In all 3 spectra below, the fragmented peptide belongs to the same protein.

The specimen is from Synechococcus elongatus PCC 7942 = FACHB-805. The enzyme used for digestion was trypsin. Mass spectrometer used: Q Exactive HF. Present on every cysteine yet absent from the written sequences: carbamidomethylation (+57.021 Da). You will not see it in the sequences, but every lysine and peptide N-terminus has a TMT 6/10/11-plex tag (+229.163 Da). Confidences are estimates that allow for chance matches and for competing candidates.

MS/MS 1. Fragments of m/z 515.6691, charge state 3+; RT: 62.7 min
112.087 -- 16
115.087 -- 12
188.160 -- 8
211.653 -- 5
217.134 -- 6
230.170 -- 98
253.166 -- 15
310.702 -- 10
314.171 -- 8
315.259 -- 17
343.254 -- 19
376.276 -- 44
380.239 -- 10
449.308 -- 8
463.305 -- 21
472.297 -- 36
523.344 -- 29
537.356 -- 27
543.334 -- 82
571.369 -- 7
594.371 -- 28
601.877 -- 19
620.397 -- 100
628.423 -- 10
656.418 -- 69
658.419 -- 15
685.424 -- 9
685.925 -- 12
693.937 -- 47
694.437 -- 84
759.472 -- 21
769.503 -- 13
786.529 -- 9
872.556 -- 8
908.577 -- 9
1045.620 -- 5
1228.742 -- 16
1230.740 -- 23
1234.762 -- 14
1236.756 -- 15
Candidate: IEAIIRPFK - 99%
Peak labels:
112.087 -- 16 [Imm-R-NH3]
115.087 -- 12 [unassigned]
188.160 -- 8 [unassigned]
211.653 -- 5 [unassigned]
217.134 -- 6 [unassigned]
230.170 -- 98 [whole tag]
253.166 -- 15 [unassigned]
310.702 -- 10 [y3(2+)]
314.171 -- 8 [int. EAI]
315.259 -- 17 [a1]
343.254 -- 19 [b1]
376.276 -- 44 [y1]
380.239 -- 10 [y4-NH3(2+)]
449.308 -- 8 [unassigned]
463.305 -- 21 [b6(2+)]
472.297 -- 36 [b2]
523.344 -- 29 [y2]
537.356 -- 27 [y7(2+)]
543.334 -- 82 [b3]
571.369 -- 7 [unassigned]
594.371 -- 28 [unassigned]
601.877 -- 19 [y8(2+)]
620.397 -- 100 [y3]
628.423 -- 10 [a4]
656.418 -- 69 [b4]
658.419 -- 15 [unassigned]
685.424 -- 9 [unassigned]
685.925 -- 12 [unassigned]
693.937 -- 47 [unassigned]
694.437 -- 84 [unassigned]
759.472 -- 21 [y4-NH3]
769.503 -- 13 [b5]
786.529 -- 9 [unassigned]
872.556 -- 8 [y5-NH3]
908.577 -- 9 [b6-NH3]
1045.620 -- 5 [unassigned]
1228.742 -- 16 [unassigned]
1230.740 -- 23 [unassigned]
1234.762 -- 14 [unassigned]
1236.756 -- 15 [unassigned]

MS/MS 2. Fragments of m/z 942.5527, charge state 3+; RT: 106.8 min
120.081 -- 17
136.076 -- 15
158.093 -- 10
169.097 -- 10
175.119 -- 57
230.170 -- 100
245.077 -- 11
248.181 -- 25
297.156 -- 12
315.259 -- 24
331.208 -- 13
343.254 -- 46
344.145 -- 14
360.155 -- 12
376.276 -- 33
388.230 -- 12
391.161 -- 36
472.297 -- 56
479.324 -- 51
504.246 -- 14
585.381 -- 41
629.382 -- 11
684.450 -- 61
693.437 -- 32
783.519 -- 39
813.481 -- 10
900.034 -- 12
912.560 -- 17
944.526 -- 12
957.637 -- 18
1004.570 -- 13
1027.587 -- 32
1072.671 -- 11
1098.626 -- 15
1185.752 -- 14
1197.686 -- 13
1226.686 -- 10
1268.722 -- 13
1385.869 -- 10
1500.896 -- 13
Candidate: LEIVVEDAQVDTVIDKIVAAAR - 99%
Peak labels:
120.081 -- 17 [unassigned]
136.076 -- 15 [unassigned]
158.093 -- 10 [y1-NH3]
169.097 -- 10 [unassigned]
175.119 -- 57 [y1]
230.170 -- 100 [whole tag]
245.077 -- 11 [int. ED]
248.181 -- 25 [unassigned]
297.156 -- 12 [unassigned]
315.259 -- 24 [a1]
331.208 -- 13 [unassigned]
343.254 -- 46 [b1]
344.145 -- 14 [int. VED]
360.155 -- 12 [unassigned]
376.276 -- 33 [unassigned]
388.230 -- 12 [y4]
391.161 -- 36 [unassigned]
472.297 -- 56 [b2]
479.324 -- 51 [y7(2+)]
504.246 -- 14 [unassigned]
585.381 -- 41 [b3]
629.382 -- 11 [unassigned]
684.450 -- 61 [b4]
693.437 -- 32 [y11(2+)]
783.519 -- 39 [b5]
813.481 -- 10 [unassigned]
900.034 -- 12 [y15(2+)]
912.560 -- 17 [b6]
944.526 -- 12 [unassigned]
957.637 -- 18 [y7]
1004.570 -- 13 [unassigned]
1027.587 -- 32 [b7]
1072.671 -- 11 [y8]
1098.626 -- 15 [b8]
1185.752 -- 14 [y9]
1197.686 -- 13 [unassigned]
1226.686 -- 10 [b9]
1268.722 -- 13 [unassigned]
1385.869 -- 10 [y11]
1500.896 -- 13 [y12]

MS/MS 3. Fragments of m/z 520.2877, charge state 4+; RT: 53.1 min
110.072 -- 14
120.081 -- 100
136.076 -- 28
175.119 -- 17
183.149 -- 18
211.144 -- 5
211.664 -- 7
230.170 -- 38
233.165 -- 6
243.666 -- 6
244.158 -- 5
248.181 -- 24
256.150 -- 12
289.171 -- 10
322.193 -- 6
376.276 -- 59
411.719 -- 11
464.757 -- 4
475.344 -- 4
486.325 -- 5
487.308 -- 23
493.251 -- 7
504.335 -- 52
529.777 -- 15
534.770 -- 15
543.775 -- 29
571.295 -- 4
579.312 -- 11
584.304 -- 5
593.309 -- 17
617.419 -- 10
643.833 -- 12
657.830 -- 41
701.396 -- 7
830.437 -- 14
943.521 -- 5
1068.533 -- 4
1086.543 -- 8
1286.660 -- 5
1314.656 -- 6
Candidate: YRGSEYTVEFLQK - 99%
Peak labels:
110.072 -- 14 [unassigned]
120.081 -- 100 [Imm-F]
136.076 -- 28 [Imm-Y]
175.119 -- 17 [unassigned]
183.149 -- 18 [unassigned]
211.144 -- 5 [unassigned]
211.664 -- 7 [unassigned]
230.170 -- 38 [whole tag]
233.165 -- 6 [unassigned]
243.666 -- 6 [unassigned]
244.158 -- 5 [y2-NH3(2+)]
248.181 -- 24 [unassigned]
256.150 -- 12 [unassigned]
289.171 -- 10 [unassigned]
322.193 -- 6 [unassigned]
376.276 -- 59 [y1]
411.719 -- 11 [b5(2+)]
464.757 -- 4 [unassigned]
475.344 -- 4 [unassigned]
486.325 -- 5 [y2-H2O]
487.308 -- 23 [y2-NH3]
493.251 -- 7 [b6(2+)]
504.335 -- 52 [y2]
529.777 -- 15 [unassigned]
534.770 -- 15 [b7-H2O(2+)]
543.775 -- 29 [b7(2+)]
571.295 -- 4 [unassigned]
579.312 -- 11 [unassigned]
584.304 -- 5 [b8-H2O(2+)]
593.309 -- 17 [b8(2+)]
617.419 -- 10 [y3]
643.833 -- 12 [unassigned]
657.830 -- 41 [b9(2+)]
701.396 -- 7 [unassigned]
830.437 -- 14 [unassigned]
943.521 -- 5 [unassigned]
1068.533 -- 4 [b7-H2O]
1086.543 -- 8 [b7]
1286.660 -- 5 [a9]
1314.656 -- 6 [b9]

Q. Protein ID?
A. Nitrogen regulatory protein P-II (glnB, P0A3F4).

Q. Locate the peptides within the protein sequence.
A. IEAIIRPFK (4-12), YRGSEYTVEFLQK (46-58), LEIVVEDAQVDTVIDKIVAAAR (61-82).

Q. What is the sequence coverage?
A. 39%, that is 44 of 112 residues.